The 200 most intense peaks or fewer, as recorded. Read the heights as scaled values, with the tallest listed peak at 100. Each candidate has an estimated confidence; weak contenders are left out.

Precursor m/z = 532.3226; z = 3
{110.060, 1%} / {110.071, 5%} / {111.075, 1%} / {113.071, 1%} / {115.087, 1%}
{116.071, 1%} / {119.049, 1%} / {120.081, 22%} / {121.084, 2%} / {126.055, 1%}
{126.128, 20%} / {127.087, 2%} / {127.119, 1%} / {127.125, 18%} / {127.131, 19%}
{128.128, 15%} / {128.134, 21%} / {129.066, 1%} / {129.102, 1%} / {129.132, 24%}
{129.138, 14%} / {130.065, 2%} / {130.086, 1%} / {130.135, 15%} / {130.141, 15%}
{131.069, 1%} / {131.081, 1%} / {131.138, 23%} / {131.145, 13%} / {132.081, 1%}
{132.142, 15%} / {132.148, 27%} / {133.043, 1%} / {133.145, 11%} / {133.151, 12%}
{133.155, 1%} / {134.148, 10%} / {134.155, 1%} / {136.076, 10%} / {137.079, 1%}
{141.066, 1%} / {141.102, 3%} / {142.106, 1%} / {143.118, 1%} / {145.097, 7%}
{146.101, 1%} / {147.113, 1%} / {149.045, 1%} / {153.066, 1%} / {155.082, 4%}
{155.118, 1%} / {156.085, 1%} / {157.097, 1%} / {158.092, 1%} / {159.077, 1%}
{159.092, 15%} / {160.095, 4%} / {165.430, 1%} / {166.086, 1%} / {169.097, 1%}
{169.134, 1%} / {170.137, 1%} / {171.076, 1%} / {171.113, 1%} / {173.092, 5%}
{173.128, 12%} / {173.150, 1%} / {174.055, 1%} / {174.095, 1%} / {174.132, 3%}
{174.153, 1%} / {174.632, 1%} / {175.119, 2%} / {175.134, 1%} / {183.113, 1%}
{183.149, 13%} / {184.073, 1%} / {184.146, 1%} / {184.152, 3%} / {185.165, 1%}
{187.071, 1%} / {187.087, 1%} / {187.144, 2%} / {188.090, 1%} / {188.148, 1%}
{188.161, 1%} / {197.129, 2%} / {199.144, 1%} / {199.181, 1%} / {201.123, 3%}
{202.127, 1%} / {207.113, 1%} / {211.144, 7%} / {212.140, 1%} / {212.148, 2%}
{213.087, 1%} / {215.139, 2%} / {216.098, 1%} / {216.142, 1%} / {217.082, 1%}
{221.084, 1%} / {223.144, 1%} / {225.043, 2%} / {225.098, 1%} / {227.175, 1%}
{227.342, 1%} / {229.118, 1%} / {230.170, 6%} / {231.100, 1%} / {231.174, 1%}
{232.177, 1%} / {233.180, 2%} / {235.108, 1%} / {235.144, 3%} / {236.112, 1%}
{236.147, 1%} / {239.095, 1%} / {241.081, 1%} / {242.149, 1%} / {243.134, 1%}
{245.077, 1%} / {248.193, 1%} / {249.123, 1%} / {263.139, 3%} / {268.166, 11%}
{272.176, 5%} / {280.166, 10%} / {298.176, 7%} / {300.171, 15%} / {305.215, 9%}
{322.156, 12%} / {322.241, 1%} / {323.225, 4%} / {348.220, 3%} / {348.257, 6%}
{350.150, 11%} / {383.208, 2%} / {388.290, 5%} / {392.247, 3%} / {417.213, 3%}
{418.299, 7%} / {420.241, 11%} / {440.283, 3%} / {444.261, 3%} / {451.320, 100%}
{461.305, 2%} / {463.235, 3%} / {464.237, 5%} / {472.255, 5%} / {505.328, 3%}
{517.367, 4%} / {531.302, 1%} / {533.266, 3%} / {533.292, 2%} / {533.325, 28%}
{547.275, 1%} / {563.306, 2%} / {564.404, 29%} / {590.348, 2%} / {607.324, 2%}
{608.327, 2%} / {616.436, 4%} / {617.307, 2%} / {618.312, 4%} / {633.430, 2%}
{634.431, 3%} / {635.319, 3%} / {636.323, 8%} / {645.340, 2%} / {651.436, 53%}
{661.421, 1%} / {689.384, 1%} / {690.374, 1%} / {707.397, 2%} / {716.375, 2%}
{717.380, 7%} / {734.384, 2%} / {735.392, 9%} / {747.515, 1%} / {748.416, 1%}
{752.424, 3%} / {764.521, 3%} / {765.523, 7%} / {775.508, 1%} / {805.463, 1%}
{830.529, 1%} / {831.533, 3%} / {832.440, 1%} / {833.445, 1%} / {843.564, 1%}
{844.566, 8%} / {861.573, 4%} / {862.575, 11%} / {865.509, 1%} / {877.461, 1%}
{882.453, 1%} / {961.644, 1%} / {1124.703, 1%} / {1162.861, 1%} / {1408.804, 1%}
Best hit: ATLWYVPLSLK[TMTpro] - 99%
Formula: C72[13C]7H124N14[15N]2O18 | Intensity explained: 70% | Backbone bonds with an ion: 8 of 10 | Protein: Cytosolic acyl coenzyme A thioester hydrolase (Acot7, Q64559) | Location: 159-169 | Organism: Rattus norvegicus | Precursor neutral mass: 1593.946 Da | Residues the ladder does not order: A1-T2, L3-W4
Assigned peaks:
y1	451.320
y2	564.404
y3	651.436
y4	764.521
y5	861.573
b2	173.092
b4	472.255
b5	635.319
b6	734.384
y3-H2O	633.430
y5-H2O	843.564
b2-H2O	155.082
b3-H2O	268.166
b5-H2O	617.307
b6-H2O	716.375
a2	145.097
a4	444.261
a5	607.324
int. VP-CO	169.134
int. LS-CO	173.128
int. LS-H2O	183.113
int. PL-CO	183.149
int. TL-CO	187.144
int. VP	197.129
int. LS	201.123
int. PL	211.144
int. TL	215.139
int. YV-CO	235.144
int. YV	263.139
int. LW-CO	272.176
int. PLS-H2O	280.166
int. PLS	298.176
int. LW	300.171
int. WY-CO	322.156
int. WY	350.150
int. LWY	463.235
imm Y	136.076
imm W	159.092
cleaved tag	305.215
tag reporter	126.128
tag reporter	127.119
tag reporter	127.125
tag reporter	127.131
tag reporter	128.128
tag reporter	128.134
tag reporter	129.132
tag reporter	129.138
tag reporter	130.135
tag reporter	130.141
tag reporter	131.138
tag reporter	131.145
tag reporter	132.142
tag reporter	132.148
tag reporter	133.145
tag reporter	133.151
tag reporter	133.155
tag reporter	134.148
tag reporter	134.155
imm Y M+1	137.079
a2 M+1	146.101
b2-H2O M+1	156.085
imm W M+1	160.095
int. PL-CO M+1	184.152
int. TL-CO M+1	188.148
int. LS M+1	202.127
int. PL M+1	212.148
int. TL M+1	216.142
int. YV-CO M+1	236.147

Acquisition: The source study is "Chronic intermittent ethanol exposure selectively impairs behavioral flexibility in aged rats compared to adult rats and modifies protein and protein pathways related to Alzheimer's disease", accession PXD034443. The sample was sourced from Rattus norvegicus. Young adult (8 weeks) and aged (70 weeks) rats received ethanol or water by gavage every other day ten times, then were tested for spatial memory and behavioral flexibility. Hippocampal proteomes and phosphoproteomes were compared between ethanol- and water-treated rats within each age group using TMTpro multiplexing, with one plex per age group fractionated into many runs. Proteins were digested with trypsin. Instrument = Q Exactive HF.